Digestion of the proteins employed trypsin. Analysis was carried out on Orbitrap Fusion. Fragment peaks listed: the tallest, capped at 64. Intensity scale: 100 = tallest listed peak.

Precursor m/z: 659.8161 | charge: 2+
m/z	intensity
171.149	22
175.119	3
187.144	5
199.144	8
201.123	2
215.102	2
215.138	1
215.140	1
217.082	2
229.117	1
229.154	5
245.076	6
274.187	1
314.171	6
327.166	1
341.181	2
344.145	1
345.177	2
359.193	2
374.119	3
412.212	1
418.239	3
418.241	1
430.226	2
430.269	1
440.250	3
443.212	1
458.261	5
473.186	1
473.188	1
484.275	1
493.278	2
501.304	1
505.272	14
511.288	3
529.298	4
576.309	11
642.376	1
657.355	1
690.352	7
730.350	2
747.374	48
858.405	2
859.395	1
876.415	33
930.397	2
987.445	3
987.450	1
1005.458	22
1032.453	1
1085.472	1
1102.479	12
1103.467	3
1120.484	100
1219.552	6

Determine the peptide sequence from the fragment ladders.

With a charge of 2+, the precursor at m/z 659.8161 amounts to 1317.618 Da as a neutral molecule.

y series, reading in from the C-terminus, initial value water plus a proton (19.018):
y1 175.119: +156.101 = R
y2 274.187: +99.068 = V
y4 418.241: +144.054 = a gap, perhaps G + S
y5 505.272: +87.031 = S
y6 576.309: +71.037 = A
y7 690.352: +114.043 = N
y8 747.374: +57.022 = G
y9 876.415: +129.041 = E
y10 1005.458: +129.043 = E
y11 1120.484: +115.026 = D
y12 1219.552: +99.068 = V
How far from the last y ion to MH+? 99.07 = V

The b-ion series, read from the N-terminus, with a start of 1.007 (one proton):
b2 199.144: +198.137 = maybe V + V
b3 314.171: +115.027 = D
b4 443.212: +129.041 = E

So far the sequence reads VVDEEGNAS(144.054 Da)VR, with masses in place of the unread parts.

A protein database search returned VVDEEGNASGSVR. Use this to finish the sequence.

- GS: calculated 144.053, observed 144.054
Whole peptide: calculated 1317.616 Da, measured 1317.618.

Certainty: 99%
Fragment matches:
m/z 171.149: a2
m/z 175.119: y1
m/z 199.144: b2
m/z 215.102: int VD
m/z 217.082: int DE-28
m/z 245.076: int DE
m/z 274.187: y2
m/z 314.171: b3
m/z 344.145: int VDE
m/z 374.119: int DEE
m/z 418.241: y4
m/z 443.212: b4
m/z 473.188: int VDEE
m/z 505.272: y5
m/z 576.309: y6
m/z 690.352: y7
m/z 730.350: y8-17
m/z 747.374: y8
m/z 858.405: y9-18
m/z 859.395: y9-17
m/z 876.415: y9
m/z 987.450: y10-18
m/z 1005.458: y10
m/z 1102.479: y11-18
m/z 1103.467: y11-17
m/z 1120.484: y11
m/z 1219.552: y12